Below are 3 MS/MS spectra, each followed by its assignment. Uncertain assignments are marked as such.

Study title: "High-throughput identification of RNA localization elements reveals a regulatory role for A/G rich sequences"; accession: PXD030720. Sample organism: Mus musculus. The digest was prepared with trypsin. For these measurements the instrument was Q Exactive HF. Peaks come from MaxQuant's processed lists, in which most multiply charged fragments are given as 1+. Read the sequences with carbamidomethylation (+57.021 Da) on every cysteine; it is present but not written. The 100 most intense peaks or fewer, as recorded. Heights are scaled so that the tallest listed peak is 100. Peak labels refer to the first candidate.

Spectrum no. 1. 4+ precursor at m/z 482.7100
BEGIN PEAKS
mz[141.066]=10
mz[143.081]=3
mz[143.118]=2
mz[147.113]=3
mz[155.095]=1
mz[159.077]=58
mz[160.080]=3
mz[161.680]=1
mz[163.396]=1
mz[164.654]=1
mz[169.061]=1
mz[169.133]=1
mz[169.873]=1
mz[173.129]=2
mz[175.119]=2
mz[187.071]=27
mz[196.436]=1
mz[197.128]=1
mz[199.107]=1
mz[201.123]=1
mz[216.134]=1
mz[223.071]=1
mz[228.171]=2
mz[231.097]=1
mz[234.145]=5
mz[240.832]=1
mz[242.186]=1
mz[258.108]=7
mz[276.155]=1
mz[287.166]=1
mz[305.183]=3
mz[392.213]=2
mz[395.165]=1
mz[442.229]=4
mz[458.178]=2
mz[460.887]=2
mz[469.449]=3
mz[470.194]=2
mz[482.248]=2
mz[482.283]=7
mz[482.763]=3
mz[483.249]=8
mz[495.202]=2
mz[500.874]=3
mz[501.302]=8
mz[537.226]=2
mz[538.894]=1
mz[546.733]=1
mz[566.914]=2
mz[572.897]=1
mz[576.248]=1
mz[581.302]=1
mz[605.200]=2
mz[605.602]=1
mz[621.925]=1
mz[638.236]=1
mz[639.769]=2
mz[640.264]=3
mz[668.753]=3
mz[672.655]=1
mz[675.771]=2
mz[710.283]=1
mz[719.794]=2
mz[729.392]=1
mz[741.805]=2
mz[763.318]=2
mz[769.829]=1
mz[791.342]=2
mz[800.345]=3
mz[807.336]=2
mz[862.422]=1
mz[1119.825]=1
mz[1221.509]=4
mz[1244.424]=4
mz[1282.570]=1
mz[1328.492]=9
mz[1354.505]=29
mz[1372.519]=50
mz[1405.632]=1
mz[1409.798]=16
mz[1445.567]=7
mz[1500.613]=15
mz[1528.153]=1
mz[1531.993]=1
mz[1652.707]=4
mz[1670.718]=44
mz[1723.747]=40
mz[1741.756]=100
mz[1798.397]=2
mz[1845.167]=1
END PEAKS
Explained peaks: 147.113 y1, 234.145 y2, 305.183 y3, 392.213 y4, 638.236 y11++, 1372.519 y12, 1500.613 y13, 500.874 y13+++, 800.345 y14++, 1670.718 y15, 1741.756 y16, 187.071 b2, 258.108 b3, 442.229 b9++, 639.769 b12++, 216.134 y2-H2O, 1354.505 y12-H2O, 741.805 y13-H2O++, 791.342 y14-H2O++, 1652.707 y15-H2O, 1723.747 y16-H2O, 169.061 b2-H2O, 159.077 a2, 143.081 int AA, 199.107 int PT, 228.171 int VK, 231.097 int TE, 160.080 a2 M+1
Possible peptides: {"DAAAVKPTENNEEESASK + a calcium ion in place of two protons (+37.947 Da) (site open)": "90%"}
Precursor neutral mass: 1926.811 Da

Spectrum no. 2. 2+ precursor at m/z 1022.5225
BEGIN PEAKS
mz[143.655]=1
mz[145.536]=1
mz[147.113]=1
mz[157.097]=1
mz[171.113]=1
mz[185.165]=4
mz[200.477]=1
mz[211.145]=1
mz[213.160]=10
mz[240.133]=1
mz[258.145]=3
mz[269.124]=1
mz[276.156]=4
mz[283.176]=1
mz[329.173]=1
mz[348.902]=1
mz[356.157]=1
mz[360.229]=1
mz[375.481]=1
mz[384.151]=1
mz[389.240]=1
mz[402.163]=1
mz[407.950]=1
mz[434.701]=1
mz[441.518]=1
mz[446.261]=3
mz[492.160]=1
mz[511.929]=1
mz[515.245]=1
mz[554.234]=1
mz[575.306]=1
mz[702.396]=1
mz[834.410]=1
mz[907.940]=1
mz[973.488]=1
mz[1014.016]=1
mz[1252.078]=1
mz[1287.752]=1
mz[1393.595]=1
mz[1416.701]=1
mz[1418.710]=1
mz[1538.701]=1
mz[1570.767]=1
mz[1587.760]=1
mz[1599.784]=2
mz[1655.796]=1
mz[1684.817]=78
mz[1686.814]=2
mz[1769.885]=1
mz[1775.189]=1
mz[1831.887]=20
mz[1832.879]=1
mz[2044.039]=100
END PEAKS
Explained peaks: 147.113 y1, 276.156 y2, 389.240 y3, 446.261 y4, 1416.701 y12, 1587.760 y14, 1684.817 y15, 1831.887 y16, 213.160 b2, 360.229 b3, 1655.796 b15, 258.145 y2-H2O, 907.940 y16-NH3++, 185.165 a2, 1014.016 p-NH3++, 2044.039 p, 171.113 int GL, 269.124 int PGN, 356.157 int PGNS, 1832.879 y16 M+1
Possible peptides: {"VLFPGNSTQYNILEGLEK plus a sodium ion in place of a proton (+21.982 Da), site not determined": "40%"}
Precursor neutral mass: 2043.030 Da

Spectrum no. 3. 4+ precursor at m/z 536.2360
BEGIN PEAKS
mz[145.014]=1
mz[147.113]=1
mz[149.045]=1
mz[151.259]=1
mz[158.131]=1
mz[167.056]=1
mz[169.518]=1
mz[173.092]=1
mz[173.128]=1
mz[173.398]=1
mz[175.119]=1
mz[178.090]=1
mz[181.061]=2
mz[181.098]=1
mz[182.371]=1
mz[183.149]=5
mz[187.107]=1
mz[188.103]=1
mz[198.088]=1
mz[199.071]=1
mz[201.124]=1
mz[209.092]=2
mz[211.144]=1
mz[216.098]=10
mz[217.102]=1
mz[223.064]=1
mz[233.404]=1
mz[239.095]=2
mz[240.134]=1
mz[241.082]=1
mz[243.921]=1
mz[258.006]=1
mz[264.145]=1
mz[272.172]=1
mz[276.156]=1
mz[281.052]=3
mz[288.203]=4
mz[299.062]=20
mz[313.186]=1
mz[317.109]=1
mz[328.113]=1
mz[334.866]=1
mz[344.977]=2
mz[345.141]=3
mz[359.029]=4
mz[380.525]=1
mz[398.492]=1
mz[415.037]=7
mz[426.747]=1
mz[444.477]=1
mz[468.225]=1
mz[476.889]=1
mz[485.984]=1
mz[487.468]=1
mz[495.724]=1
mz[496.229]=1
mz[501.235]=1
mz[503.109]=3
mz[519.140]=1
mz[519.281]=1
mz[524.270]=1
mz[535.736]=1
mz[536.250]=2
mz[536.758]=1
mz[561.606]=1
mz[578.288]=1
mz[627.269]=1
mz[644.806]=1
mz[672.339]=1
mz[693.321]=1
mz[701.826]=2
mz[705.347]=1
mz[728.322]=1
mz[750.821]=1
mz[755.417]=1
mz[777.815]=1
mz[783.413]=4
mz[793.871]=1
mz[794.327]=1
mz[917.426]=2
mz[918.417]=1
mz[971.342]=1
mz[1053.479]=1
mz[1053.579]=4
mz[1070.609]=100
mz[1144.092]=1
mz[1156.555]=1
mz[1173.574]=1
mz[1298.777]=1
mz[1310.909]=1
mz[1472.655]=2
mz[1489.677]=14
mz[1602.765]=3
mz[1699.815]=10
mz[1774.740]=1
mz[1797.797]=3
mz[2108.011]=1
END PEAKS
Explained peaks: 147.113 y1, 276.156 y2, 519.281 y4, 750.821 y12++, 794.327 y13++, 1797.797 y15, 216.098 b2, 345.141 b3, 917.426 y8-H3PO4, 1173.574 y10-H3PO4, 627.269 y10-H2O++, 644.806 y11-H3PO4++, 701.826 y12-H3PO4++, 1489.677 y13-H3PO4, 1602.765 y14-H3PO4, 1699.815 y15-H3PO4, 198.088 b2-H2O, 199.071 b2-NH3, 328.113 b3-NH3, 188.103 a2, 317.109 int SND, 217.102 b2 M+1
Possible peptides: {"SQEPISNDQKVS(ph)DDDKEK": "75%"}
Precursor neutral mass: 2140.915 Da